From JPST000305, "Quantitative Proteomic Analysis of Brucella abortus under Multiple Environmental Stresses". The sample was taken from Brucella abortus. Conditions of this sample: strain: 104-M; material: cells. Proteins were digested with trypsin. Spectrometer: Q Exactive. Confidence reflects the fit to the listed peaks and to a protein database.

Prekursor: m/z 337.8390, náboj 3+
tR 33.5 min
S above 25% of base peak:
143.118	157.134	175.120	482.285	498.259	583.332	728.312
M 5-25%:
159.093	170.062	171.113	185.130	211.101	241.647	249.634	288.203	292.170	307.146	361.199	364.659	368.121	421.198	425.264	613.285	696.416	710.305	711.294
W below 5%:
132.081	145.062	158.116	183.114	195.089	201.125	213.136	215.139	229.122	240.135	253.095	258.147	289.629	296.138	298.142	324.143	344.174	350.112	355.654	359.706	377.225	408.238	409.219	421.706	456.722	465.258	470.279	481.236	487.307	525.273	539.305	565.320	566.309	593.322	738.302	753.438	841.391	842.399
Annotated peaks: 175.120 (y1), 361.199 (y2), 498.259 (y3), 249.634 (y3++), 613.285 (y4), 307.146 (y4++), 728.312 (y5), 364.659 (y5++), 841.391 (y6), 421.198 (y6++), 456.722 (y7++), 171.113 (b2), 344.174 (y2-NH3), 481.236 (y3-NH3), 298.142 (y4-H2O++), 710.305 (y5-H2O), 355.654 (y5-H2O++), 143.118 (a2), 157.134 (internal AI-CO), 185.130 (internal AI), 253.095 (internal DH), 368.121 (internal DDH), 159.093 (immonium W), 842.399 (y6 iso1)
Top candidate: VAIDDHWR (almost certain, 99%)
PTMs: none
Calculated mass: 1010.4934 Da
Explained intensity: 63%
Species: Brucella abortus
Residues the ladder does not order: none
Probable second peptide in the scan: GISGLTGHLR, charge 3, m/z 337.53; its peaks: 258.147 (b3), 288.203 (y2), 425.264 (y3), 482.285 (y4), 583.332 (y5), 696.416 (y6), 753.438 (y7)